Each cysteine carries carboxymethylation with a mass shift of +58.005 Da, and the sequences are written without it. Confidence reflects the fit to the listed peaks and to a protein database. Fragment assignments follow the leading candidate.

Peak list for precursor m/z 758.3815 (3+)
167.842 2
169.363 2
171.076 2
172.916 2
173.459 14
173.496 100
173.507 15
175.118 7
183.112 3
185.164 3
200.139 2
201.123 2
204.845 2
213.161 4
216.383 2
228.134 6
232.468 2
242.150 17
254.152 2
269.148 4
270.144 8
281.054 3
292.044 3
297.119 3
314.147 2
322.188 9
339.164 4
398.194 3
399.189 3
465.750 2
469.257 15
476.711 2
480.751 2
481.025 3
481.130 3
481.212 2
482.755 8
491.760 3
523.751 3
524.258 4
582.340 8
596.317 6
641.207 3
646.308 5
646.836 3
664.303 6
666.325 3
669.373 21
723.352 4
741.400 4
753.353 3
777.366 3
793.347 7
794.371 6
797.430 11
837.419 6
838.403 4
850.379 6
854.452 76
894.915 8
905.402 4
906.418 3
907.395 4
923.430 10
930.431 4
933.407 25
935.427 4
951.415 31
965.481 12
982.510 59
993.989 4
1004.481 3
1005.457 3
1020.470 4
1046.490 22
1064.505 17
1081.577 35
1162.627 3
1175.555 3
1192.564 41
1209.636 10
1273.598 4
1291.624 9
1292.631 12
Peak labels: y1 (175.118), y2 (322.188), y3 (469.257), y4 (582.340), y5 (669.373), y6 (797.430), y7 (854.452), y8 (982.510), y8++ (491.760), y9 (1081.577), y10 (1209.636), b2 (171.076), b3 (270.144), b4 (399.189), b6 (664.303), b7 (793.347), b8 (850.379), b9 (951.415), b10 (1064.505), b11 (1192.564), b12 (1291.624), b12++ (646.308), y7-NH3 (837.419), y8-NH3 (965.481), y8-H2O++ (482.755), y10-H2O++ (596.317), y17-NH3++ (993.989), b9-H2O (933.407), b10-H2O (1046.490), b10-H2O++ (523.751), b15-NH3++ (794.371), a3 (242.150), int(SL-H2O) (183.112), int(QV-CO) (200.139), int(SL) (201.123), int(QV) (228.134), int(QGQ) (314.147), b12 13C (1292.631)
Match: [+42.0106]-AGVEQHEGTIQVQGQSLFFR (very strong, 99%)
Formula: C100H153N29O32 | Monoisotopic mass: 2272.1236 Da | Cleavages seen: 17 of 19 | Neutral mass: 2272.123 Da | Stretches of unproven order: A1-G2, Q5-H6

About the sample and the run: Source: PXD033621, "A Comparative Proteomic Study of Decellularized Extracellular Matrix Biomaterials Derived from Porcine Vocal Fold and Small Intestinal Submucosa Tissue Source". Origin (species): Sus scrofa. Conditions of this sample: material: vocal fold; treatment: native (not decellularized). For digestion, trypsin was used. Run on Orbitrap Fusion.